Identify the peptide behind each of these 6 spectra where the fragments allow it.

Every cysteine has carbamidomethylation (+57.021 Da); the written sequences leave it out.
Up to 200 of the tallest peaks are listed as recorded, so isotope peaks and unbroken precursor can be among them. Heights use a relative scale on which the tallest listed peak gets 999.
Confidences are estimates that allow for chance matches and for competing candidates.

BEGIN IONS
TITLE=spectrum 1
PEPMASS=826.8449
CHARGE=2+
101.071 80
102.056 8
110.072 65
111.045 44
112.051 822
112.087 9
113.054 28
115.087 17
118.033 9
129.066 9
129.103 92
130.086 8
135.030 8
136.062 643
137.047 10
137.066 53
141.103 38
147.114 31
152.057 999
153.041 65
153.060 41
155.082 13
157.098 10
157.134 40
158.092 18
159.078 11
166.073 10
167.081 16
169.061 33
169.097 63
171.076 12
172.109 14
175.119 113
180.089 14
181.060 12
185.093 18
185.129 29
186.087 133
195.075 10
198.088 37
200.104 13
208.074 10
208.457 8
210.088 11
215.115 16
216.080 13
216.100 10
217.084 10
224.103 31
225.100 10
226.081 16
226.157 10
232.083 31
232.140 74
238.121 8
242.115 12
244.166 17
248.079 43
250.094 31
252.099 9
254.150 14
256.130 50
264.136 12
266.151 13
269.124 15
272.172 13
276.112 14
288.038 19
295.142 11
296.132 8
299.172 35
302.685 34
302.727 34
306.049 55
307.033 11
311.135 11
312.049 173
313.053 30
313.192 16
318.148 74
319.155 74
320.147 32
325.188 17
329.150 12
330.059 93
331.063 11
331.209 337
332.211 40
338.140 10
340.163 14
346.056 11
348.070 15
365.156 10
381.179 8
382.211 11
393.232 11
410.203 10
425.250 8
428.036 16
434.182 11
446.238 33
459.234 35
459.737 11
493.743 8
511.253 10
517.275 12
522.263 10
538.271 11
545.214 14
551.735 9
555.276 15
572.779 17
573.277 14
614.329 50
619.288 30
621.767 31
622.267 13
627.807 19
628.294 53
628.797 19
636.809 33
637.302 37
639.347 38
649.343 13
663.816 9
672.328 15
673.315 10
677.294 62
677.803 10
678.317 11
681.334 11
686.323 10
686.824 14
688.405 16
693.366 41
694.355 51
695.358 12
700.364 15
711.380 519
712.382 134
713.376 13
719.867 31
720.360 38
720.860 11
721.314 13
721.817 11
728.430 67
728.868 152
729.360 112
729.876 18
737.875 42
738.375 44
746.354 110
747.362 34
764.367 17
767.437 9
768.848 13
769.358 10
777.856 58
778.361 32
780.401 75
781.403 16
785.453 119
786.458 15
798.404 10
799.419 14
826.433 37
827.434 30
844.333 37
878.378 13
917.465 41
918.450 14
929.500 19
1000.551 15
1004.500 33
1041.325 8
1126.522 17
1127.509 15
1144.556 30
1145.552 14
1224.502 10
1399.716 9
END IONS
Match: LAQS(ph)ASHS(ph)PPADVGR
Probability: 0.90
Also possible: LAQSAS(ph)HS(ph)PPADVGR [0.05]
Positional isomers that this scan does not fully resolve.
Assignments (best match):
| m/z | ion |
|---|---|
| 175.119 | y1 +R |
| 232.140 | y2 +G |
| 331.209 | y3 +V |
| 446.238 | y4 +D |
| 517.275 | y5 +A |
| 614.329 | y6 +P |
| 711.380 | y7 +P |
| 878.378 | y8 +S(ph) |
| 551.735 | y10^2 +SH |
| 185.129 | b2 +LA |
| 313.192 | b3 +Q |
| 158.092 | y1-NH3 |
| 215.115 | y2-NH3 |
| 693.366 | y7-H2O |
| 694.355 | y7-NH3 |
| 780.401 | y8-H3PO4 |
| 917.465 | y9-H3PO4 |
| 459.234 | y9-H3PO4^2 |
| 1004.500 | y10-H3PO4 |
| 538.271 | y11-H3PO4^2 |
| 621.767 | y12-H3PO4^2 |
| 721.314 | y14-H3PO4^2 |
| 382.211 | b4-H3PO4 |
| 844.333 | b8-H3PO4 |
| 1224.502 | b12-H3PO4 |
| 157.134 | a2 |
| 777.856 | p-H3PO4^2 |
| 266.151 | int(PPA) |
| 381.179 | int(PPAD) |
| 101.071 | Q immonium |
| 110.072 | H immonium |
| 112.087 | R-NH3 immonium |
| 332.211 | y3 13C |
| 459.737 | y9-H3PO4^2 13C |
| 622.267 | y12-H3PO4^2 13C |
| 695.358 | y7-NH3 13C |
| 712.382 | y7 13C |
| 721.817 | y14-H3PO4^2 13C |
| 778.361 | p-H3PO4^2 13C |
| 781.403 | y8-H3PO4 13C |

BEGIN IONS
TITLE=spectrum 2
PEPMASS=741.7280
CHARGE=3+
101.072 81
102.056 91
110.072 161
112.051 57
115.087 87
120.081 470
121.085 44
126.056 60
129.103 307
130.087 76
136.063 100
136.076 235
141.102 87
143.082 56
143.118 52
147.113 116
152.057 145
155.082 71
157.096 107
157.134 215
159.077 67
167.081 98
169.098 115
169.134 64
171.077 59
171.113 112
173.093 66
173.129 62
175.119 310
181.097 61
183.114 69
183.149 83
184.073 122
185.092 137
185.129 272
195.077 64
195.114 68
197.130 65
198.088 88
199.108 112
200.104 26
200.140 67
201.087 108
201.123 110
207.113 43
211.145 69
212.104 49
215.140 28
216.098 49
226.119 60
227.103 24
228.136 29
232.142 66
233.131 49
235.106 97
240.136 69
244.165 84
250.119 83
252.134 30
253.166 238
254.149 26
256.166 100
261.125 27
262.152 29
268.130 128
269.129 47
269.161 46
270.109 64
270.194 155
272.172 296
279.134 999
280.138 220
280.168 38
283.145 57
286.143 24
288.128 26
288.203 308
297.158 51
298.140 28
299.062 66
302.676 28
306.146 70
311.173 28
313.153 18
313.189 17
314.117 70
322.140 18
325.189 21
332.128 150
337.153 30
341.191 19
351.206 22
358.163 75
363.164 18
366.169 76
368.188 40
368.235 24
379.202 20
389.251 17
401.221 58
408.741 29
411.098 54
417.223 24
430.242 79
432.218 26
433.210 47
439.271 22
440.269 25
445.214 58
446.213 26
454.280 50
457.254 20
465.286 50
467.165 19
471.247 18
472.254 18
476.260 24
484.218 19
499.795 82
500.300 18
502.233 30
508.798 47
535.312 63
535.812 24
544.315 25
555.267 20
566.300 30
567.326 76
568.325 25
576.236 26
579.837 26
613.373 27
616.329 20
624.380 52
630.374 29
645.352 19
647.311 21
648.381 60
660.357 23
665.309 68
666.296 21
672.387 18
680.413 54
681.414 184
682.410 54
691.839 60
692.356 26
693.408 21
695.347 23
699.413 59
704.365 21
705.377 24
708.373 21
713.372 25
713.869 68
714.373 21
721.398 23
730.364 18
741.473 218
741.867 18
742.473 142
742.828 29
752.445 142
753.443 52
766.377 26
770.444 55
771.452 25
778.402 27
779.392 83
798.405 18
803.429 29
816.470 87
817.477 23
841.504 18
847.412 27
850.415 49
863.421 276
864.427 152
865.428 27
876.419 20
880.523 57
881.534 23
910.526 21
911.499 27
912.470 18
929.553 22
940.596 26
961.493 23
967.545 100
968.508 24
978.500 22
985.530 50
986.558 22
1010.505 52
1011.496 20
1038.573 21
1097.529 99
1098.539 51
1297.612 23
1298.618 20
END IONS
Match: LRPPPSPALSAAGSAAGGLLS(ph)PR
Probability: 0.98
Assignments:
| m/z | ion |
|---|---|
| 175.119 | y1 +R |
| 272.172 | y2 +P |
| 779.392 | y7 |
| 850.415 | y8 +A |
| 704.365 | y15^2 |
| 270.194 | b2 +LR |
| 648.381 | b6 |
| 816.470 | b8 +PA |
| 408.741 | b8^2 |
| 929.553 | b9 +L |
| 465.286 | b9^2 |
| 508.798 | b10^2 +S |
| 544.315 | b11^2 +A |
| 579.837 | b12^2 +A |
| 341.191 | y3-H3PO4 |
| 454.280 | y4-H3PO4 |
| 624.380 | y6-H3PO4 |
| 681.414 | y7-H3PO4 |
| 752.445 | y8-H3PO4 |
| 910.526 | y10-H3PO4 |
| 967.545 | y11-H3PO4 |
| 1038.573 | y12-H3PO4 |
| 695.347 | y15-H2O^2 |
| 253.166 | b2-NH3 |
| 630.374 | b6-H2O |
| 499.795 | b10-H2O^2 |
| 535.312 | b11-H2O^2 |
| 500.300 | b10-H2O^2 13C |
| 535.812 | b11-H2O^2 13C |
| 753.443 | y8-H3PO4 13C |
| 817.477 | b8 13C |

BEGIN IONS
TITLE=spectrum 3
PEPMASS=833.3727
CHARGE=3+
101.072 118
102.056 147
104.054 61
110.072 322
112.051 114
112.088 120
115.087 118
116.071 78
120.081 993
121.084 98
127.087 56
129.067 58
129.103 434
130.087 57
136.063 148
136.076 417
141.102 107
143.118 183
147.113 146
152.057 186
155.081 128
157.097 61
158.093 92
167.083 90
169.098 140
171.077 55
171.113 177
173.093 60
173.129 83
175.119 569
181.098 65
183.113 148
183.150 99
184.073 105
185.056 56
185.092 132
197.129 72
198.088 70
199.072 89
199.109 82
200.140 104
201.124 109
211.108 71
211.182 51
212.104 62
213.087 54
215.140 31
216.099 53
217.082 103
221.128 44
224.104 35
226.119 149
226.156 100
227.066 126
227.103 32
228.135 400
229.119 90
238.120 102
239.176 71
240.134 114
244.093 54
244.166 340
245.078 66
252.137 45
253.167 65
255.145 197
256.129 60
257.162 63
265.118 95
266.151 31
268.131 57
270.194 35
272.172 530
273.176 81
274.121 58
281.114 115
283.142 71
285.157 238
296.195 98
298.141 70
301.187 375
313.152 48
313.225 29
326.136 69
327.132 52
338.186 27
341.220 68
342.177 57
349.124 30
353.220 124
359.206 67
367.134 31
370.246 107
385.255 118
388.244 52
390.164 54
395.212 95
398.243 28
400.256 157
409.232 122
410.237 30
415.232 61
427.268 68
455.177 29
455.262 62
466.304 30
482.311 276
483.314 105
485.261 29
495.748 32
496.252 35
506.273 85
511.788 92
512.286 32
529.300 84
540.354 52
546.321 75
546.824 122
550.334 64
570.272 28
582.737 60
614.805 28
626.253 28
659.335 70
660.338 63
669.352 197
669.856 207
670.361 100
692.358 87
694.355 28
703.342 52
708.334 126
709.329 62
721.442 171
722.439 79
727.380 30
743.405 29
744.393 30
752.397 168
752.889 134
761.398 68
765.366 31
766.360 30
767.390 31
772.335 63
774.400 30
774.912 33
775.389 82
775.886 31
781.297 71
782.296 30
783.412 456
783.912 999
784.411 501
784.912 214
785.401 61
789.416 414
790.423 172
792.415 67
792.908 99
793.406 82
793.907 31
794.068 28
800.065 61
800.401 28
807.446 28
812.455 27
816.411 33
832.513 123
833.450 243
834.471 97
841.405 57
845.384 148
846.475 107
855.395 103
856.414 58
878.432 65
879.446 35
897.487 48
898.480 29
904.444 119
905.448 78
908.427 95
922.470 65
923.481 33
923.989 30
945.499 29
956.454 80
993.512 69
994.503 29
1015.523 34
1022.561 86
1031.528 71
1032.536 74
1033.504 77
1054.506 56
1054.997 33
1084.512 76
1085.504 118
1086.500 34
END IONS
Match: GGIGIGILNDTGS(ph)DDEDPYEVGPK
Probability: 0.65
Also possible: GGIGIGILNDT(ph)GSDDEDPYEVGPK [0.25]
Positional isomers that this scan does not fully resolve.
Assignments (best match):
| m/z | ion |
|---|---|
| 147.113 | y1 +K |
| 244.166 | y2 +P |
| 301.187 | y3 +G |
| 400.256 | y4 +V |
| 529.300 | y5 +E |
| 692.358 | y6 +Y |
| 789.416 | y7 +P |
| 395.212 | y7^2 |
| 904.444 | y8 +D |
| 228.135 | b3 +GGI |
| 285.157 | b4 +G |
| 398.243 | b5 +I |
| 455.262 | b6 +G |
| 129.103 | y1-H2O |
| 130.087 | y1-NH3 |
| 226.156 | y2-H2O |
| 550.334 | b7-H2O |
| 200.140 | a3 |
| 257.162 | a4 |
| 370.246 | a5 |
| 427.268 | a6 |
| 102.056 | E immonium |
| 136.076 | Y immonium |
| 790.423 | y7 13C |
| 905.448 | y8 13C |

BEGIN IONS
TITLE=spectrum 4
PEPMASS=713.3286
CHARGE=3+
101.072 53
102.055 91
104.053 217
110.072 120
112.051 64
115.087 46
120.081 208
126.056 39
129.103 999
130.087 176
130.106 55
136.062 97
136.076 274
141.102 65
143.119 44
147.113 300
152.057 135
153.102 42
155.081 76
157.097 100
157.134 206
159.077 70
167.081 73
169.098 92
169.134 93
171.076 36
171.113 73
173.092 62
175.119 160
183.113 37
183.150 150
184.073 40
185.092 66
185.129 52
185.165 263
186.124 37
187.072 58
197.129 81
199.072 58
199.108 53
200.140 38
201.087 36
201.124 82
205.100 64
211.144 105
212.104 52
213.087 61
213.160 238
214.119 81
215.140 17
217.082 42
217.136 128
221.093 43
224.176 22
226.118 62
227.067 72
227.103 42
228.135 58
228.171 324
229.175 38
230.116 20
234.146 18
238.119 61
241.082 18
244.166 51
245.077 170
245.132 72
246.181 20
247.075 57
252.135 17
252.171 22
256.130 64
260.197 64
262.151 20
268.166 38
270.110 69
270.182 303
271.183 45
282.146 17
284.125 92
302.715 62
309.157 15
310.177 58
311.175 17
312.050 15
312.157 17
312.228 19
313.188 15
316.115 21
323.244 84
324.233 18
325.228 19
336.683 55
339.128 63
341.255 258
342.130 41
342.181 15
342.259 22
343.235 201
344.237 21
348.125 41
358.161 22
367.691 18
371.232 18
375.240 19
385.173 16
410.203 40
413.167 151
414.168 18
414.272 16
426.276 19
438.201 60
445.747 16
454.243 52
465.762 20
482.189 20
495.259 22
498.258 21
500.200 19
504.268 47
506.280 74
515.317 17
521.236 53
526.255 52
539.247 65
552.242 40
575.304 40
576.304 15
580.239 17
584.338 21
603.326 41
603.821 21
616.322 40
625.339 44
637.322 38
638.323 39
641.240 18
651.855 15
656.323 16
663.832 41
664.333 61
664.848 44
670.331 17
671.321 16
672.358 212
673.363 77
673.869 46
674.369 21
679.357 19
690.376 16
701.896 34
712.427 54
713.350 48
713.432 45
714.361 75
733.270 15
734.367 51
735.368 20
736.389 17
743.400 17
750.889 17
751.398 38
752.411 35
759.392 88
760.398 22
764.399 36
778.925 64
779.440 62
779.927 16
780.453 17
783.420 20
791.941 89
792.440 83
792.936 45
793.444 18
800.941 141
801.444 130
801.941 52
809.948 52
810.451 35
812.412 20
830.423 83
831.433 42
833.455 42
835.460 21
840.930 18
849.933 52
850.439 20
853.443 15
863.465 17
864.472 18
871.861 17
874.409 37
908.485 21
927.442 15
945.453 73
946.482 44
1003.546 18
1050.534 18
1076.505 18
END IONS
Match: LVVNPDGSVT(ph)MDASPADEIK
Probability: 0.55
Also possible: LVVNPDGS(ph)VTMDASPADEIK [0.35]
Positional isomers that this scan does not fully resolve.
Assignments (best match):
| m/z | ion |
|---|---|
| 147.113 | y1 +K |
| 260.197 | y2 +I |
| 504.268 | y4 +DE |
| 575.304 | y5 +A |
| 672.358 | y6 +P |
| 336.683 | y6^2 |
| 759.392 | y7 +S |
| 830.423 | y8 +A |
| 945.453 | y9 +D |
| 213.160 | b2 +LV |
| 312.228 | b3 +V |
| 426.276 | b4 +N |
| 129.103 | y1-H2O |
| 130.087 | y1-NH3 |
| 371.232 | y3-H2O |
| 812.412 | y8-H2O |
| 927.442 | y9-H2O |
| 764.399 | b8-H2O |
| 863.465 | b9-H2O |
| 185.165 | a2 |
| 102.055 | E immonium |
| 104.053 | M immonium |
| 130.106 | y1-H2O 13C |
| 576.304 | y5 13C |
| 673.363 | y6 13C |
| 674.369 | y6 13C2 |
| 760.398 | y7 13C |
| 831.433 | y8 13C |
| 864.472 | b9-H2O 13C |

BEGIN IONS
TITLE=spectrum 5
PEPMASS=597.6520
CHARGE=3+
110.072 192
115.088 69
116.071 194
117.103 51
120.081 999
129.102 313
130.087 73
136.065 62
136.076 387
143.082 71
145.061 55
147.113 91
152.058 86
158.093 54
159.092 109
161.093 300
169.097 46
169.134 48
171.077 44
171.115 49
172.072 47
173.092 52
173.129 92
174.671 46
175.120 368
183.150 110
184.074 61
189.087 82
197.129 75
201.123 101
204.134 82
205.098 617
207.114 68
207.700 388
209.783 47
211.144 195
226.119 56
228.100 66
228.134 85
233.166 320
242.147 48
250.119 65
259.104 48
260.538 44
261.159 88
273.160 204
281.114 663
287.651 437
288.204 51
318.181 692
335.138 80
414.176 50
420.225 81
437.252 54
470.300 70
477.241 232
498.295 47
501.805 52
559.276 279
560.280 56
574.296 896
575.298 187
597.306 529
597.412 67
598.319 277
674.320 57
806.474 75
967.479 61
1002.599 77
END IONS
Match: KLEVLS(ph)PGLTVPGASSR
Probability: 0.85
Also possible: anything else [0.15]
Assignments:
| m/z | ion |
|---|---|
| 175.120 | y1 +R |
| 420.225 | y4 +ASS |
| 477.241 | y5 +G |
| 574.296 | y6 +P |
| 287.651 | y6^2 |
| 470.300 | b4 |
| 158.093 | y1-NH3 |
| 806.474 | b8-H3PO4 |
| 226.119 | int(PGA) |
| 575.298 | y6 13C |

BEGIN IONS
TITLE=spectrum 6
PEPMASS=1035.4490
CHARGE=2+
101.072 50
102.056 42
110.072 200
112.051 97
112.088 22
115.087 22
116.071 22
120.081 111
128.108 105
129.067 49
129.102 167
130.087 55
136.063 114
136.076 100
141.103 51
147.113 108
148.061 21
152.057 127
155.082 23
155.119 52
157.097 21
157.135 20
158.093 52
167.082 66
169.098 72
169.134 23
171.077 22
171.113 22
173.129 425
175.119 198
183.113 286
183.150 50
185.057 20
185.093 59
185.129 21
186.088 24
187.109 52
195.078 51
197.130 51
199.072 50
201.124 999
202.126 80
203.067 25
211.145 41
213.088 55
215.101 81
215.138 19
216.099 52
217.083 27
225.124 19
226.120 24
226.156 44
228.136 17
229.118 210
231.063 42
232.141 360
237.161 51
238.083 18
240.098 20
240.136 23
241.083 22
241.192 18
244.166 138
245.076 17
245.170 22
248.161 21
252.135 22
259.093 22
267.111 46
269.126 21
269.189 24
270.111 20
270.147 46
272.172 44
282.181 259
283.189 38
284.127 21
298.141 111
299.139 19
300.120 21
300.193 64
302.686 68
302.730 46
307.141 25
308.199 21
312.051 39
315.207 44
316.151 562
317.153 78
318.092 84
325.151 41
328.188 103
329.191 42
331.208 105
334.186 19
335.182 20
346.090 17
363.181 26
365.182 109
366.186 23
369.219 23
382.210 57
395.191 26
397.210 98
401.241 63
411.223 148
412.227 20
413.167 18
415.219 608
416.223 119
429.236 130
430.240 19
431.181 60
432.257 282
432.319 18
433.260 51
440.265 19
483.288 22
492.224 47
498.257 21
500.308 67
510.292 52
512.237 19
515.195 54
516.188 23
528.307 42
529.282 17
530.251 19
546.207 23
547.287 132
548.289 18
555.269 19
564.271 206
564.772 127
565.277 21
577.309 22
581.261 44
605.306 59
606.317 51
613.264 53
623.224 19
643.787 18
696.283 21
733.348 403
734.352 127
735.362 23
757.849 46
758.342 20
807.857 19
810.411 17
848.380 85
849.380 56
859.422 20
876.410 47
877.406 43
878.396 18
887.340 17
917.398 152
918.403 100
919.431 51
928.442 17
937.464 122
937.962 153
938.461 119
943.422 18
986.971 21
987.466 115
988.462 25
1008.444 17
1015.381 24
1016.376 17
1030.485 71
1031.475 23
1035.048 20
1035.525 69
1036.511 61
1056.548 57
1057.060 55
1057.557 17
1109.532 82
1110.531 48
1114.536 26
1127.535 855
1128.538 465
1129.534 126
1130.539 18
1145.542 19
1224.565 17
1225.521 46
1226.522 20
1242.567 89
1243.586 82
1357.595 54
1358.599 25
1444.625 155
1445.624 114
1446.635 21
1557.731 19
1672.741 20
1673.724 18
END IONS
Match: VTVDISDDPIS(ph)DGEDTVGR
Probability: 0.99
Assignments:
| m/z | ion |
|---|---|
| 175.119 | y1 +R |
| 232.141 | y2 +G |
| 331.208 | y3 +V |
| 432.257 | y4 +T |
| 547.287 | y5 +D |
| 733.348 | y7 +GE |
| 848.380 | y8 +D |
| 1015.381 | y9 +S(ph) |
| 1225.521 | y11 +PI |
| 613.264 | y11^2 |
| 201.124 | b2 +VT |
| 300.193 | b3 +V |
| 415.219 | b4 +D |
| 528.307 | b5 +I |
| 158.093 | y1-NH3 |
| 529.282 | y5-H2O |
| 530.251 | y5-NH3 |
| 917.398 | y9-H3PO4 |
| 1030.485 | y10-H3PO4 |
| 1127.535 | y11-H3PO4 |
| 564.271 | y11-H3PO4^2 |
| 1242.567 | y12-H3PO4 |
| 1357.595 | y13-H3PO4 |
| 1444.625 | y14-H3PO4 |
| 1557.731 | y15-H3PO4 |
| 1672.741 | y16-H3PO4 |
| 183.113 | b2-H2O |
| 282.181 | b3-H2O |
| 397.210 | b4-H2O |
| 510.292 | b5-H2O |
| 173.129 | a2 |
| 500.308 | a5 |
| 129.102 | int(VG-CO) |
| 157.097 | int(VG) |
| 183.150 | int(PI-CO) |
| 185.057 | int(SD-H2O) |
| 185.093 | int(DP-CO) |
| 199.072 | int(DT-H2O) |
| 203.067 | int(SD) |
| 211.145 | int(PI) |
| 213.088 | int(DP) |
| 217.083 | int(DT) |
| 229.118 | int(DI) |
| 231.063 | int(DD) |
| 245.076 | int(ED) |
| 298.141 | int(TVD-H2O) |
| 316.151 | int(TVD) |
| 318.092 | int(SDD) |
| 328.188 | int(VDI) |
| 429.236 | int(TVDI) |
| 431.181 | int(DISD) |
| 102.056 | E immonium |
| 112.088 | R-NH3 immonium |
| 202.126 | b2 13C |
| 317.153 | int(TVD) 13C |
| 329.191 | int(VDI) 13C |
| 416.223 | b4 13C |
| 430.240 | int(TVDI) 13C |
| 433.260 | y4 13C |
| 548.289 | y5 13C |
| 564.772 | y11-H3PO4^2 13C |
| 565.277 | y11-H3PO4^2 13C2 |
| 734.352 | y7 13C |
| 735.362 | y7 13C2 |
| 849.380 | y8 13C |
| 918.403 | y9-H3PO4 13C |
| 1016.376 | y9 13C |
| 1128.538 | y11-H3PO4 13C |
| 1129.534 | y11-H3PO4 13C2 |
| 1130.539 | y11-H3PO4 13C3 |
| 1226.522 | y11 13C |
| 1358.599 | y13-H3PO4 13C |
| 1445.624 | y14-H3PO4 13C |
| 1446.635 | y14-H3PO4 13C2 |

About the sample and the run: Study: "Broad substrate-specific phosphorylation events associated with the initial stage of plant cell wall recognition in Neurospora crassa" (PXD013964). Source organism: Neurospora crassa. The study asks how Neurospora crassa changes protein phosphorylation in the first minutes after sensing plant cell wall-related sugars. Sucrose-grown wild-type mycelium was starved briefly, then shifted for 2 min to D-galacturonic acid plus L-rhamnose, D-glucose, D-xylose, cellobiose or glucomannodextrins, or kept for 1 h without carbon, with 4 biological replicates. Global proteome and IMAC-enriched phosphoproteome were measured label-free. Proteins were digested with trypsin. Mass spectrometer used: Q Exactive.